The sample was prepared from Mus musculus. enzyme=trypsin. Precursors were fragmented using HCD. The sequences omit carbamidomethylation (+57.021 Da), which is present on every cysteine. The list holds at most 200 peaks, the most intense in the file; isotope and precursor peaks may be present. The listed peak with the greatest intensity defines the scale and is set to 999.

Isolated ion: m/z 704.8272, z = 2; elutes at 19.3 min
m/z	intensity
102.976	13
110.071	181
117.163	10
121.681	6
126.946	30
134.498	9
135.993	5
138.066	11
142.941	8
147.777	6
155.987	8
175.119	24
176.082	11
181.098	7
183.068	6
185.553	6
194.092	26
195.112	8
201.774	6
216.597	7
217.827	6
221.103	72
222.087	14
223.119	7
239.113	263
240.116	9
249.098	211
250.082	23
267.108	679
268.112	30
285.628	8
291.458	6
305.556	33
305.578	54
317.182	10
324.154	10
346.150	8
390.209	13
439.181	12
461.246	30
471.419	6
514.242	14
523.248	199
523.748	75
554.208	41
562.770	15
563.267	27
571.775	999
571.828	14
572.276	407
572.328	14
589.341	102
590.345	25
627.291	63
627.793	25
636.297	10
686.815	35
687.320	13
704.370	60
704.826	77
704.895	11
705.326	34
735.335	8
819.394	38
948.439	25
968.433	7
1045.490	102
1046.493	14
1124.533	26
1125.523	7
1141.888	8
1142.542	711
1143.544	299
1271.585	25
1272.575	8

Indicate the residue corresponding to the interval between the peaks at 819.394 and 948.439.
That is a gap of 129.045, so it matches glutamate (E) (residue mass 129.043).

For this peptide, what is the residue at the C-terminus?
Arginine, symbol R.

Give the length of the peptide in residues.
Its length is 12 residues.

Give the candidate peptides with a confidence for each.
HEPPEDDKASQR
Conf.: secure
Also possible: -

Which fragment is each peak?
175.119 → y1
390.209 → y3
461.246 → y4
589.341 → y5
819.394 → y7
948.439 → y8
1045.490 → y9
523.248 → y9 2+
1142.542 → y10
571.775 → y10 2+
1271.585 → y11
636.297 → y11 2+
267.108 → b2
514.242 → y9-H2O 2+
1124.533 → y10-H2O
562.770 → y10-H2O 2+
563.267 → y10-NH3 2+
627.291 → y11-H2O 2+
249.098 → b2-H2O
346.150 → b3-H2O
239.113 → a2
704.826 → precursor 2+
195.112 → int(PP)
324.154 → int(EPP)
439.181 → int(PPED)
554.208 → int(PPEDD)
110.071 → imm. H
240.116 → a2 isotope
268.112 → b2 isotope
523.748 → y9 2+ isotope
572.276 → y10 2+ isotope
590.345 → y5 isotope
627.793 → y11-H2O 2+ isotope
705.326 → precursor 2+ isotope
1046.493 → y9 isotope
1143.544 → y10 isotope

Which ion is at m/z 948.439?
The peak at m/z 948.439 is assigned to y8, which represents the last 8 residues (EDDKASQR), charge 1+.

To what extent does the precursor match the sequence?
The theoretical m/z is 704.8262, which gives an error of +1.4 ppm.

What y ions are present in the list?
y1, y3, y4, y5, y7, y8, y9, y10 and y11.

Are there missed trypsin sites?
1: after K8.